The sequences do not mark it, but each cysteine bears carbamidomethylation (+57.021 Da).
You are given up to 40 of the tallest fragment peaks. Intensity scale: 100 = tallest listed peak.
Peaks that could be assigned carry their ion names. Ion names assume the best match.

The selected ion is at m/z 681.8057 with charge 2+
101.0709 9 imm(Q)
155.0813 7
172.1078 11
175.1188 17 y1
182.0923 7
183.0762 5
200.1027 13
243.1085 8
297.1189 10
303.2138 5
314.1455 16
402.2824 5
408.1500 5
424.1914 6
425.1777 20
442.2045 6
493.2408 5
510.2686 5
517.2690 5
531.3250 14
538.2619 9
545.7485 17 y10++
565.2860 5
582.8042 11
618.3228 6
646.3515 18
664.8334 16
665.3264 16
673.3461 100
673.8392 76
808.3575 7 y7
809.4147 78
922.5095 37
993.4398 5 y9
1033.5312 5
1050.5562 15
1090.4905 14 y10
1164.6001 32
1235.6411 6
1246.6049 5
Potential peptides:
1. SANPANGDDAFQR | fairly high, 85%
Modifications: none; Monoisotopic mass: 1361.5960 Da; Mass error: +0.6 ppm; Bond coverage: 4 of 12; Residues whose order the peaks leave open: S1-N3, A5-N6, G7-Q12

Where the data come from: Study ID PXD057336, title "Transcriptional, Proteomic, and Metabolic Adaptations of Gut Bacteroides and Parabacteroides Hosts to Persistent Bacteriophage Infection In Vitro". The proteins were cleaved with trypsin. Acquisition: HCD on Orbitrap Exploris 480.